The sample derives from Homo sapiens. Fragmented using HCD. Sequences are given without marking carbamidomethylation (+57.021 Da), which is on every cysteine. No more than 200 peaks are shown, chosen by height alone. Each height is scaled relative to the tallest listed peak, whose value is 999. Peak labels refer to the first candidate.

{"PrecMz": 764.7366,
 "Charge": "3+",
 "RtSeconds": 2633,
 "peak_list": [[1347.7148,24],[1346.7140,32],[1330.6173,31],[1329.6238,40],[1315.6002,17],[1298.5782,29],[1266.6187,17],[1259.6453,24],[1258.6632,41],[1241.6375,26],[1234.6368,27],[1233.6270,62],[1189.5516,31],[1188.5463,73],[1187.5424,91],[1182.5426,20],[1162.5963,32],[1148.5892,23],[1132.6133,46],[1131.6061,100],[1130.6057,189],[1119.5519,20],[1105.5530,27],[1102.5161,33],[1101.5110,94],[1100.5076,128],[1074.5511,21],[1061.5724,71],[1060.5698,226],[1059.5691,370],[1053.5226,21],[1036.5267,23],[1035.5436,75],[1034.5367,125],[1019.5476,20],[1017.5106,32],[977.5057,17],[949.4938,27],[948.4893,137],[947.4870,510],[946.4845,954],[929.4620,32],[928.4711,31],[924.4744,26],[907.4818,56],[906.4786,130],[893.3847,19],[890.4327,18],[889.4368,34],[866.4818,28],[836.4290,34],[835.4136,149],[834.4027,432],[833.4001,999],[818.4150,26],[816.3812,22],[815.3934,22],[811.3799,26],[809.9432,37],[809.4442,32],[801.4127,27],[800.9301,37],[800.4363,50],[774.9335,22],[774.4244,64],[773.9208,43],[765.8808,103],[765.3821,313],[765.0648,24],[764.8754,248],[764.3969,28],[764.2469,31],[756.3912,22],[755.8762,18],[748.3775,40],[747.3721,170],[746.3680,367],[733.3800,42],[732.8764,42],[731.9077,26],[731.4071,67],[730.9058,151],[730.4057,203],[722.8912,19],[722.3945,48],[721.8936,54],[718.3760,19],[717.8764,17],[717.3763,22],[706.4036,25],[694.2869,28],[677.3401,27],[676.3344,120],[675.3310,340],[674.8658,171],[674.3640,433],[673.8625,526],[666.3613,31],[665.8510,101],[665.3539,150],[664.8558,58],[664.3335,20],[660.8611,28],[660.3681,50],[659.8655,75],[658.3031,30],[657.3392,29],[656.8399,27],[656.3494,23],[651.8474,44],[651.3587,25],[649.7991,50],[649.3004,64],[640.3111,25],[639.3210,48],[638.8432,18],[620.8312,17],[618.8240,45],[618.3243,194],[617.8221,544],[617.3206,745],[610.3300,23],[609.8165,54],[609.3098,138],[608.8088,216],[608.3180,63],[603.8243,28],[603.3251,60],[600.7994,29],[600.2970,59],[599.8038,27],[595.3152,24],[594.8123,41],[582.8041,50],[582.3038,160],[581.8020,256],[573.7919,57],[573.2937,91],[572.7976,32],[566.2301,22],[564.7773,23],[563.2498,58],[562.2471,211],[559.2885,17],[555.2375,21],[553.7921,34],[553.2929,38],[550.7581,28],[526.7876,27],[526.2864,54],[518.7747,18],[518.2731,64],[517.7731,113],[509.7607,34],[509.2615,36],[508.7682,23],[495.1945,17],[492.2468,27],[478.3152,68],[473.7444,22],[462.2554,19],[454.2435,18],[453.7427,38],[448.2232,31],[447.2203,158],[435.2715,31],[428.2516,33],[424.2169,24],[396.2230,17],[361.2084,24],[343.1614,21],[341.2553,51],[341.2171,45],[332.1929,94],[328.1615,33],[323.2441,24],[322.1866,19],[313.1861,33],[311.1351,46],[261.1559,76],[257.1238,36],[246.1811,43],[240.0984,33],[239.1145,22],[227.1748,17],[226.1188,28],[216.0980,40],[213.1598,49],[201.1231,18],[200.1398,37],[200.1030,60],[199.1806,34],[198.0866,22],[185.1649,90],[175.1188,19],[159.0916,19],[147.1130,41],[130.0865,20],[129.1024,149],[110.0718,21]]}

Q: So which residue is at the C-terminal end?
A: The residue is lysine (K).

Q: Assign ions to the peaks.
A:
147.1130 y1 +K
261.1559 y2 +N
332.1929 y3 +A
447.2203 y4 +D
562.2471 y5 +D
675.3310 y6 +L
746.3680 y7 +A
833.4001 y8 +S
946.4845 y9 +I
473.7444 y9++
1059.5691 y10 +I
1130.6057 y11 +A
1258.6632 y12 +Q
341.2553 b3 +KLV
478.3152 b4 +H
706.4036 b6 +NN
906.4786 b8 +EA
453.7427 b8++
1034.5367 b9 +Q
517.7731 b9++
1162.5963 b10 +Q
581.8020 b10++
1233.6270 b11 +A
617.3206 b11++
1346.7140 b12 +I
673.8625 b12++
730.4057 b13++ +I
773.9208 b14++ +S
809.4442 b15++ +A
129.1024 y1-H2O
130.0865 y1-NH3
658.3031 y6-NH3
815.3934 y8-H2O
816.3812 y8-NH3
928.4711 y9-H2O
929.4620 y9-NH3
1241.6375 y12-NH3
620.8312 y12-H2O++
323.2441 b3-H2O
818.4150 b7-NH3
1017.5106 b9-NH3
508.7682 b9-H2O++
509.2615 b9-NH3++
572.7976 b10-H2O++
573.2937 b10-NH3++
608.3180 b11-H2O++
608.8088 b11-NH3++
664.8558 b12-H2O++
665.3539 b12-NH3++
721.8936 b13-NH3++
800.4363 b15-H2O++
185.1649 int(LV-CO)
199.1806 int(II-CO)
200.1030 int(AQ)
201.1231 int(IS)
213.1598 int(LV)
227.1748 int(II)
257.1238 int(QQ)
313.1861 int(QAI)
328.1615 int(AQQ)
495.1945 int(HNNE)
110.0718 Imm-H
448.2232 y4 isotope
454.2435 b8++ isotope
509.7607 b9-NH3++ isotope
518.2731 b9++ isotope
518.7747 b9++ 2nd isotope
563.2498 y5 isotope
573.7919 b10-NH3++ isotope
582.3038 b10++ isotope
582.8041 b10++ 2nd isotope
609.3098 b11-NH3++ isotope
609.8165 b11-NH3++ 2nd isotope
617.8221 b11++ isotope
618.3243 b11++ 2nd isotope
618.8240 b11++ 3rd isotope
665.8510 b12-NH3++ isotope
674.3640 b12++ isotope
674.8658 b12++ 2nd isotope
676.3344 y6 isotope
677.3401 y6 2nd isotope
722.3945 b13-NH3++ isotope
722.8912 b13-NH3++ 2nd isotope
730.9058 b13++ isotope
731.4071 b13++ 2nd isotope
731.9077 b13++ 3rd isotope
747.3721 y7 isotope
748.3775 y7 2nd isotope
774.4244 b14++ isotope
809.9432 b15++ isotope
834.4027 y8 isotope
835.4136 y8 2nd isotope
907.4818 b8 isotope
947.4870 y9 isotope
948.4893 y9 2nd isotope
949.4938 y9 3rd isotope
1035.5436 b9 isotope
1060.5698 y10 isotope
1061.5724 y10 2nd isotope
1131.6061 y11 isotope
1132.6133 y11 2nd isotope
1234.6368 b11 isotope
1347.7148 b12 isotope

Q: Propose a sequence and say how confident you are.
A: KLVHNNEAQQAIISALDDANK, secure

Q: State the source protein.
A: Outer dynein arm-docking complex subunit 4 (ODAD4, Q96NG3), residues 468 to 488.

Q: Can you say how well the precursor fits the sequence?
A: A theoretical m/z of 764.7363 puts the error at +0.4 ppm.

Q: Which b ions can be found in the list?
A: b3, b4, b6, b8, b9, b10, b11, b12, b13, b14 and b15.